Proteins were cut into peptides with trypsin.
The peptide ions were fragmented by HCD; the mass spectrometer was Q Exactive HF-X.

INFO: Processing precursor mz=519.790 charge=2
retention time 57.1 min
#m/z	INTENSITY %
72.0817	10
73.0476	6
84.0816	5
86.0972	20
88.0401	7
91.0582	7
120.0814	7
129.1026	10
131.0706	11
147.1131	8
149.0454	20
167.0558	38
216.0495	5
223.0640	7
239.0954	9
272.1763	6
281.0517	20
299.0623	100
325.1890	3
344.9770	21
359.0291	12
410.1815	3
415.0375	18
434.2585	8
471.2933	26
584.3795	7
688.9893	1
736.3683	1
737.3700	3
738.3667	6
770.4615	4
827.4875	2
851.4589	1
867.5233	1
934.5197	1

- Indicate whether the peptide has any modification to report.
  The answer is no.

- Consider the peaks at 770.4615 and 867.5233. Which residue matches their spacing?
  Spacing 97.0618 -> proline (P), residue mass 97.0528.

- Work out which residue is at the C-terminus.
  That is lysine (K).

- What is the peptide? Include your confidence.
    NGPWIPNLK, 0.99

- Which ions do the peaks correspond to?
  471.2933,y4
86.0972,imm. L/I
129.1026,y1-H2O
147.1131,y1
434.2585,y7++
584.3795,y5
84.0816,imm. K-NH3
770.4615,y6
867.5233,y7

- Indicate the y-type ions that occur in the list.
  y1, y4, y5, y6 and y7.

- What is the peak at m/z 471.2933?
  Ion y4 is the peak at m/z 471.2933: the last 4 residues (PNLK), charge 1+.